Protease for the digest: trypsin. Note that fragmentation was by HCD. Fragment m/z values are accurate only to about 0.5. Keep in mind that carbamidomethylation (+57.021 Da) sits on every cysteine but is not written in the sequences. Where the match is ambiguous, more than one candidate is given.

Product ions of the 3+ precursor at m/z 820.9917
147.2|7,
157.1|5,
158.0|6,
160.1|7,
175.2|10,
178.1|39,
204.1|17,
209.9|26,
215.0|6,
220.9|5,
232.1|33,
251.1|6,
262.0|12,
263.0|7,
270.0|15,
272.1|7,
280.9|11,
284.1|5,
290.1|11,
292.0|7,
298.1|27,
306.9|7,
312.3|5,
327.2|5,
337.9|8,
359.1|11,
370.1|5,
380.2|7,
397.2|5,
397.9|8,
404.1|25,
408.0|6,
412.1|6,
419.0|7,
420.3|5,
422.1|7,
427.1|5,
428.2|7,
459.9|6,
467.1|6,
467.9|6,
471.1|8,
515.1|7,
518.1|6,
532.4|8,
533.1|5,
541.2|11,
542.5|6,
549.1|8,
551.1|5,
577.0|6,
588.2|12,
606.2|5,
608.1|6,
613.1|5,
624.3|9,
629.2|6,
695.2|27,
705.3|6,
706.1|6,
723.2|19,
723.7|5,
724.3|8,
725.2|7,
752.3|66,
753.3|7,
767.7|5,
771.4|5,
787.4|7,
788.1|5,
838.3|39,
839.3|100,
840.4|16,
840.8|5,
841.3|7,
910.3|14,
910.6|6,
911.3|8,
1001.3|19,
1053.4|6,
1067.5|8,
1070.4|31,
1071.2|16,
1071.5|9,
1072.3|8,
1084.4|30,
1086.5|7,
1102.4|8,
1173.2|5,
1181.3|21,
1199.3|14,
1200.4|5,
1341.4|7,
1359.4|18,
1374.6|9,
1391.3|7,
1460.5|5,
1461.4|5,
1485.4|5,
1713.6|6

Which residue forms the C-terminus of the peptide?
That is arginine (R).

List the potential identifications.
CHPATGVDYTCECASGYQGDGR - firm

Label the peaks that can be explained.
* 839.3 = y8
* 752.3 = y7
* 838.3 = b8
* 232.1 = y2
* 1070.4 = y10
* 1084.4 = b10-18
* 298.1 = b2
* 695.2 = y6
* 404.1 = y4
* 1001.3 = b9
* 723.2 = b7
* 1359.4 = y12
* 840.4 = y8 13C
* 1071.2 = y10 13C
* 270.0 = a2
* 910.3 = y9
* 1199.3 = y11
* 175.2 = y1
* 624.3 = b6
* 549.1 = b5-18
* 1102.4 = b10
* 753.3 = y7 13C
* 1341.4 = y12-18
* 1053.4 = y10-17
* 215.0 = y2-17
* 158.0 = y1-17
* 705.3 = b7-18
* 1200.4 = y11 13C
* 606.2 = b6-18
* 157.1 = y1-18
* 1460.5 = y13
* 284.1 = b5(2+)
* 1461.4 = y13 13C

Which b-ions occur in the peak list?
b2, b5, b6, b7, b8, b9 and b10.

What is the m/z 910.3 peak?
The ion at m/z 910.3 is y9, corresponding to the last 9 residues (ASGYQGDGR), charge 1+.

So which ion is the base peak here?
m/z: 839.3 | Ion: y8 | Description: the last 8 residues (SGYQGDGR), charge 1+

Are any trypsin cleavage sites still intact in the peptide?
No.